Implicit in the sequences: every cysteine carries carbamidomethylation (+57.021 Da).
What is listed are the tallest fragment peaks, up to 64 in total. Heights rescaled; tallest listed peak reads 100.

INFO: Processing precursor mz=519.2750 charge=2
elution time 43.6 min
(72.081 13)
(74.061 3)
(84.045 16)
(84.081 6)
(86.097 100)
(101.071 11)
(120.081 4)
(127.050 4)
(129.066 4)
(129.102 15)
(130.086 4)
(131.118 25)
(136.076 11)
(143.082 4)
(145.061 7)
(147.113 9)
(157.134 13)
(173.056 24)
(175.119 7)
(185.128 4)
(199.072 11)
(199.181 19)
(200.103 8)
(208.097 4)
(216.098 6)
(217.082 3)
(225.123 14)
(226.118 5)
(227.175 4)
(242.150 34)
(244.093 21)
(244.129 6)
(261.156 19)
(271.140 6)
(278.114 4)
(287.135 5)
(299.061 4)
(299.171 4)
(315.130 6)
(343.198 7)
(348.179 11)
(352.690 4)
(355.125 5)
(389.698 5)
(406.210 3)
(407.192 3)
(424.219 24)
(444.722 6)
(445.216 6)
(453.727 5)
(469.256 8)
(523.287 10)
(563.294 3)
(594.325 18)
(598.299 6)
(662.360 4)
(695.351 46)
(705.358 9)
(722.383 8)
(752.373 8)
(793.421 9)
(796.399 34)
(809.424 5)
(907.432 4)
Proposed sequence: LQTPEFFR - 99%
Chemical formula: C49H72N12O13; Error: +1.2 ppm; Intensity explained: 44%; Source protein: NAD kinase 2 (nadK2, P74430); Location: 276-283; Protein's organism: Synechocystis sp.; Measured neutral mass: 1036.535 Da
Peak annotations: 175.12 = y1, 469.26 = y3, 598.30 = y4, 695.35 = y5, 348.18 = y5++, 796.40 = y6, 242.15 = b2, 343.20 = b3, 389.70 = y6-H2O++, 907.43 = y7-NH3, 453.73 = y7-H2O++, 225.12 = b2-NH3, 74.06 = Imm-T, 84.05 = Imm-E-H2O, 86.10 = Imm-L/I, 101.07 = Imm-Q, 120.08 = Imm-F

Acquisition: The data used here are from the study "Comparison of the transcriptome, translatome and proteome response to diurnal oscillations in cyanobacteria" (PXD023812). Material from Synechocystis sp. PCC 6803 substr. GT-I was analysed. Recorded for this sample: strain: PCC 6803 substrain GT-I; material: cells; medium: BG-11; setting: turbidostat photobioreactor, artificial day-night light regime, 7% CO2. enzyme=trypsin. Spectra were recorded on Q Exactive HF using HCD fragmentation.